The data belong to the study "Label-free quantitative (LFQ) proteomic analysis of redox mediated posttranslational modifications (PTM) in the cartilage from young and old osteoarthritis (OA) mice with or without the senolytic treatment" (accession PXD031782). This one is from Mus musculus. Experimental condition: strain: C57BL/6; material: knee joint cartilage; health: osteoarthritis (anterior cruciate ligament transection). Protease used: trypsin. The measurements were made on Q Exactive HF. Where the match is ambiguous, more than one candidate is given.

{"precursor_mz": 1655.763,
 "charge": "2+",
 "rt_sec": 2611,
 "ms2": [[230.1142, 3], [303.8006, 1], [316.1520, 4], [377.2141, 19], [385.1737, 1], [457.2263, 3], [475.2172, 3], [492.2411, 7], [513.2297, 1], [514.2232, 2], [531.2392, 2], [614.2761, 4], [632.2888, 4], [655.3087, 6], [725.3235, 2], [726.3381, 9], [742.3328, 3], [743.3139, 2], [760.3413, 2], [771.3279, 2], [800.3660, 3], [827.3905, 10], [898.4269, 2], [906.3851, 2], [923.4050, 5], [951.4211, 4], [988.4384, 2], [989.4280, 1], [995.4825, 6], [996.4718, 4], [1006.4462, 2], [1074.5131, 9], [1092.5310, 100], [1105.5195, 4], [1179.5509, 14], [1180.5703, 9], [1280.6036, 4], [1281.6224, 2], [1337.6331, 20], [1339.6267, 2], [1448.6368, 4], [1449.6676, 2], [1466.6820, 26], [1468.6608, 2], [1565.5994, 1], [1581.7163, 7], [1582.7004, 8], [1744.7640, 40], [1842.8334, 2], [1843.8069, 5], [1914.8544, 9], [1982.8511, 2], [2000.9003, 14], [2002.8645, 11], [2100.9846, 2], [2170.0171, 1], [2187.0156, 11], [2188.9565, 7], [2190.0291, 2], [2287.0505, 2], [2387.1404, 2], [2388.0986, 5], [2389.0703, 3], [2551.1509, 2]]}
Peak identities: [(230.1142, "internal QT"), (316.1520, "b(3)"), (377.2141, "y(3)"), (385.1737, "b(4)-H2O"), (475.2172, "y(4)-NH3"), (492.2411, "y(4)"), (513.2297, "b(5)-H2O"), (514.2232, "b(5)-NH3"), (531.2392, "b(5)"), (614.2761, "b(6)-H2O"), (632.2888, "b(6)"), (655.3087, "y(5)"), (726.3381, "y(6)"), (742.3328, "b(7)-H2O"), (743.3139, "b(7)-NH3"), (760.3413, "b(7)"), (827.3905, "y(7)"), (898.4269, "y(8)"), (906.3851, "b(8)-NH3"), (923.4050, "b(8)"), (995.4825, "y(9)"), (1006.4462, "b(9)-H2O"), (1074.5131, "y(10)-H2O"), (1092.5310, "y(10)"), (1105.5195, "b(10)-H2O"), (1179.5509, "y(11)"), (1280.6036, "y(12)"), (1337.6331, "y(13)"), (1448.6368, "y(14)-H2O"), (1449.6676, "b(14)-H2O"), (1466.6820, "y(14)"), (1581.7163, "y(15)"), (1744.7640, "y(16)"), (1843.8069, "y(17)"), (1914.8544, "y(18)"), (2100.9846, "y(20)"), (2170.0171, "y(21)-H2O"), (2287.0505, "y(22)"), (2388.0986, "y(23)"), (2551.1509, "y(24)")]
Top hit: DLSSQTQYTVSVSAVYDEGTSPPATAYDTTR (0.99)
Formula: C141H216N36O56 | Theoretical neutral mass: 3309.5161 Da | Source protein: Collagen alpha-1(XII) chain (Col12a1, Q60847) | Order taken from the database: D1-S3, S4-Q5, V10-S11, V12-S13, T29-R31